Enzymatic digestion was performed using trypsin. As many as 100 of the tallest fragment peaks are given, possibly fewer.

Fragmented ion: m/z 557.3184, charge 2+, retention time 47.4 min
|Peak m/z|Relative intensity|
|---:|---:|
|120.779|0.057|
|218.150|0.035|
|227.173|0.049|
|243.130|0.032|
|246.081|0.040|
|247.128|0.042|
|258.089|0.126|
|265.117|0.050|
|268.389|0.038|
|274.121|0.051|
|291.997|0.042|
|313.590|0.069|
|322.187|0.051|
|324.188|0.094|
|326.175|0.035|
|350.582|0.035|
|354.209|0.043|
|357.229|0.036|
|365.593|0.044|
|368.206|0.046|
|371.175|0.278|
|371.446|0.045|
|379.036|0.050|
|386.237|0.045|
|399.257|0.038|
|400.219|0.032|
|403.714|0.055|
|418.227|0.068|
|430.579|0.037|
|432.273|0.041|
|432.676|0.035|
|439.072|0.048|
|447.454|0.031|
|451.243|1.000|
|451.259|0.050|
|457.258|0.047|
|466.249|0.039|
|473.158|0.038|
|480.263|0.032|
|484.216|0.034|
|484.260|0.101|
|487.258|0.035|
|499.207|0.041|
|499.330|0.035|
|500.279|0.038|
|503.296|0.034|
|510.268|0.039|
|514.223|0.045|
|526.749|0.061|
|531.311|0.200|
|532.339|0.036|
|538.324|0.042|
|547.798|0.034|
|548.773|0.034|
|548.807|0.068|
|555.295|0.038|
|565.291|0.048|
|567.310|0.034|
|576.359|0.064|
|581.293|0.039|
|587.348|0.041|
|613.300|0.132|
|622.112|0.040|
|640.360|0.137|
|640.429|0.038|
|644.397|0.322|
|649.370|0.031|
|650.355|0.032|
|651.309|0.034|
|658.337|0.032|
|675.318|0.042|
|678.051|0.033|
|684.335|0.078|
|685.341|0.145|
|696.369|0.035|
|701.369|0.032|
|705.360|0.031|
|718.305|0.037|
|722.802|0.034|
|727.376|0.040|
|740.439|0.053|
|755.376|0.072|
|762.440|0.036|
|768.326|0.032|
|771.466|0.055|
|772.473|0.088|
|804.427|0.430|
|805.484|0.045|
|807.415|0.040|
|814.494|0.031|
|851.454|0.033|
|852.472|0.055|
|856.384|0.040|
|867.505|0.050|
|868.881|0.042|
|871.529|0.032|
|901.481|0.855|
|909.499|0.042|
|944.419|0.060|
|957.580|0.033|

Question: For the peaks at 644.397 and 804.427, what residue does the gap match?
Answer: A gap of 160.030 fits cysteine (C) with carbamidomethylation, residue mass 160.031.

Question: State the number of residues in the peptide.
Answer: Peptide length = 10 residues.

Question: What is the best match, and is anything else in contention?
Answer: {"LVPC[Carbamidomethyl]ILEAAK": 0.99}

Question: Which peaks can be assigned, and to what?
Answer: y2 +AK 218.150, y4 +EA 418.227, y5 +L 531.311, y6 +I 644.397, y7 +C[Carbamidomethyl] 804.427, y8 +P 901.481, y8(2+) 451.243, y4-H2O 400.219, precursor-NH3(2+) 548.807, internal PC[Carbamidomethyl]I 371.175, internal PC[Carbamidomethyl]IL 484.260, internal PC[Carbamidomethyl]ILE 613.300, internal PC[Carbamidomethyl]ILEA 684.335

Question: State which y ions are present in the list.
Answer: y2, y4, y5, y6, y7 and y8.

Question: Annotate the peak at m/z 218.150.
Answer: m/z 218.150 is assigned as y2, that is, the last 2 residues (AK), charge 1+.

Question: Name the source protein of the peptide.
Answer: Protein SAAL1 (SAAL1, Q96ER3), residues 245 to 254.